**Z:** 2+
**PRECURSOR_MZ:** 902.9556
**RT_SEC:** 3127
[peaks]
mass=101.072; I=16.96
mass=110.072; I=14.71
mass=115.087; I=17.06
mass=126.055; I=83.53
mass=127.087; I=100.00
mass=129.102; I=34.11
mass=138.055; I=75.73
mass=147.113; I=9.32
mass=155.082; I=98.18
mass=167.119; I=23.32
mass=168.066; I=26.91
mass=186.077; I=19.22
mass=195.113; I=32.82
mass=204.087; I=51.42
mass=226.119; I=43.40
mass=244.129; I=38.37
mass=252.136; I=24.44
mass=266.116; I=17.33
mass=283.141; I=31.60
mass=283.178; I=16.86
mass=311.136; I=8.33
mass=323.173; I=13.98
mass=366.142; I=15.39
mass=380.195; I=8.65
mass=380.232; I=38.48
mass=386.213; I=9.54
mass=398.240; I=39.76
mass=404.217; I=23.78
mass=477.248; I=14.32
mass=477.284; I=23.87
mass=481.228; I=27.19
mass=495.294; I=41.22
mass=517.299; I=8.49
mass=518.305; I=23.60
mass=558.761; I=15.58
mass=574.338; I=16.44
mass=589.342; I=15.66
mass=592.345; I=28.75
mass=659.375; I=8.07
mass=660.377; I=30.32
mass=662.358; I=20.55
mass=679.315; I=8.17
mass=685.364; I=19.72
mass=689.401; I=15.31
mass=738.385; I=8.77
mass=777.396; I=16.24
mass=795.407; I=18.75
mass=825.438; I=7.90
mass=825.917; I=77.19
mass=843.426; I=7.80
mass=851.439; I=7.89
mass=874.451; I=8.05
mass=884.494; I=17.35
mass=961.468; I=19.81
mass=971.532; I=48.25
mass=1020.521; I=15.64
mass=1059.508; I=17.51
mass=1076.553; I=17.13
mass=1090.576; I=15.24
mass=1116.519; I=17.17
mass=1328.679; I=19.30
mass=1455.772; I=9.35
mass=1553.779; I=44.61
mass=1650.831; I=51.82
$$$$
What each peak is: 101.072: immonium Q, 127.087: a2, 129.102: y1-H2O, 147.113: y1, 155.082: b2, 252.136: b3, 283.141: int(PQG), 283.178: y3-H2O, 323.173: int(PPQ), 380.195: int(PPQG), 380.232: y4-H2O, 398.240: y4, 477.248: b5, 495.294: y5, 592.345: y6, 689.401: y7, 777.396: y16++, 825.917: y17++, 874.451: y18++, 971.532: y10, 1116.519: b12, 1328.679: y14, 1553.779: y16, 1650.831: y17
Best hit: GPPPQGGN(+0.98)QPQGPPPPPGK (prob. 0.55); GPPPQGGNQ(+0.98)PQGPPPPPGK (prob. 0.40)
Measured neutral mass: 1803.897 Da

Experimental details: The origin of the sample is Homo sapiens. Sample details: material: stimulated saliva; extract: LysC and trypsin digest; method: nano-LC C18 reversed phase, Q Exactive HF, top12 DDA HCD. Fragmentation = HCD.